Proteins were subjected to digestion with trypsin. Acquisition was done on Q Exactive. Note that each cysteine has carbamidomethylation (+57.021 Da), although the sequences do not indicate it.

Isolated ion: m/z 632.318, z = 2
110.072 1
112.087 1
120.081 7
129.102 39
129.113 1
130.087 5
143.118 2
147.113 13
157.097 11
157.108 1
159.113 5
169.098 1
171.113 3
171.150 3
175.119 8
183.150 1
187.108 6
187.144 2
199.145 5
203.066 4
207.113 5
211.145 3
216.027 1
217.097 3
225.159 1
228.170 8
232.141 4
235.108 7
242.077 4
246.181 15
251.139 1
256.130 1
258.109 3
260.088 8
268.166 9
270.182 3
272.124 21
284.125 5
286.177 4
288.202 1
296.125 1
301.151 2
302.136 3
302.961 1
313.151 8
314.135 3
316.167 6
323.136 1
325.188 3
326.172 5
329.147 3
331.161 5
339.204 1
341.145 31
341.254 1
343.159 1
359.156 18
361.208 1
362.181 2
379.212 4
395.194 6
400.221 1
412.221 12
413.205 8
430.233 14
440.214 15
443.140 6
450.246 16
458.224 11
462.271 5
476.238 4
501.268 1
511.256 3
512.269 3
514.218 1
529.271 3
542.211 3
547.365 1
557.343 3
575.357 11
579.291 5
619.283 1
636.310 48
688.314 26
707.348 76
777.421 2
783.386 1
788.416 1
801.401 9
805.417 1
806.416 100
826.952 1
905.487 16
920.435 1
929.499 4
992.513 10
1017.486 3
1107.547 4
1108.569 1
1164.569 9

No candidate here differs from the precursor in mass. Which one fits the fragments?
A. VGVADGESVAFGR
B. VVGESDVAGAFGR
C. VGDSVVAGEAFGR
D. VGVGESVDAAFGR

Answer: C

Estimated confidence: very strong, 99%
What each peak is: {"Imm-R-NH3": 112.087, "Imm-F": 120.081, "a2": 129.102, "Imm-R": 129.113, "internal VA-CO": 143.118, "b2": 157.097, "y1-H2O": 157.108, "internal SV-CO": 159.113, "internal SV-H2O": 169.098, "internal VA": 171.113, "internal VV-CO": 171.150, "y1": 175.119, "internal SV": 187.108, "internal VV": 199.145, "internal DS": 203.066, "y2": 232.141, "internal GDS-H2O": 242.077, "internal AGE": 258.109, "internal GDS": 260.088, "internal SVV-H2O": 268.166, "internal VVA": 270.182, "b3": 272.124, "internal DSV-H2O": 284.125, "internal SVV": 286.177, "internal DSV": 302.136, "internal AGEA": 329.147, "a4": 331.161, "b4-H2O": 341.145, "b4": 359.156, "y3-NH3": 362.181, "y3": 379.212, "y8-NH3++": 395.194, "a5": 430.233, "b5-H2O": 440.214, "y4": 450.246, "b5": 458.224, "y5": 579.291, "y6-NH3": 619.283, "y6": 636.310, "y7": 707.348, "y8": 806.416, "y9": 905.487, "y10": 992.513, "y11": 1107.547, "y12": 1164.569}